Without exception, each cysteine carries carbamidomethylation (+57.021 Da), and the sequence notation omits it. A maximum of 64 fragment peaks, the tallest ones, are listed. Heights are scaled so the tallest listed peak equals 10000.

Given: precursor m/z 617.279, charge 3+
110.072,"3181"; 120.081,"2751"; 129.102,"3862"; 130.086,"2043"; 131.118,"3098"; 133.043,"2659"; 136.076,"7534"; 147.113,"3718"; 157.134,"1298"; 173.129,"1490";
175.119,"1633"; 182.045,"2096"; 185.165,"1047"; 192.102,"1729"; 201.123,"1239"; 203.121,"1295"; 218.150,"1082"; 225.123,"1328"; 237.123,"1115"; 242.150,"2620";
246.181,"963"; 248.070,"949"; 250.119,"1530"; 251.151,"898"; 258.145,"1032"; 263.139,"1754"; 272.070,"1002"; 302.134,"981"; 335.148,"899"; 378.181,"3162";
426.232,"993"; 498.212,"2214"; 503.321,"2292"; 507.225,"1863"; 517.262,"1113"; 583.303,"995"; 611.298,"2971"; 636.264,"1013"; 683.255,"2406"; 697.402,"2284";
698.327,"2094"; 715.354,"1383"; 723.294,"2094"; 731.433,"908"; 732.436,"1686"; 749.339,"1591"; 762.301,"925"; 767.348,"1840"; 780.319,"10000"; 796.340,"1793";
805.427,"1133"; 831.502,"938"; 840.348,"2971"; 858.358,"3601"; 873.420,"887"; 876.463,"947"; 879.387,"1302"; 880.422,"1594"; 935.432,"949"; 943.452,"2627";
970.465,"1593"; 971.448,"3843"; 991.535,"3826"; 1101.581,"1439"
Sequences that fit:
  SCLHLSCLVGSEECAK - 99%
Mods: only the fixed ones
Intensity explained: 46%
Cleavages seen: 13 of 15
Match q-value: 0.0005
Precursor neutral mass: 1848.815 Da
Labelled peaks: 110.072 is imm(H), 129.102 is y1-H2O, 130.086 is y1-NH3, 133.043 is imm(C(cam)), 147.113 is y1, 201.123 is y2-NH3, 218.150 is y2, 248.070 is b2, 378.181 is y3, 498.212 is b4, 507.225 is y4, 583.303 is a5, 611.298 is b5, 636.264 is y5, 698.327 is b6, 723.294 is y6, 762.301 is y7-H2O, 780.319 is y7, 840.348 is b7-H2O, 858.358 is b7, 879.387 is y8, 943.452 is a8, 971.448 is b8

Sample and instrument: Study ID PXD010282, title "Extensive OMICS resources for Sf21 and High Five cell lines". Organisms in this study: Spodoptera frugiperda and Trichoplusia ni. Experimental condition: strain: Sf21; material: cells; extract: tryptic peptides, high pH reversed-phase prefractionated; method: MaxQuant Andromeda peak list, HCD FTMS. Digestion was done with trypsin. Multiply charged fragments may be listed at their singly charged m/z, since the data were charge-deconvoluted.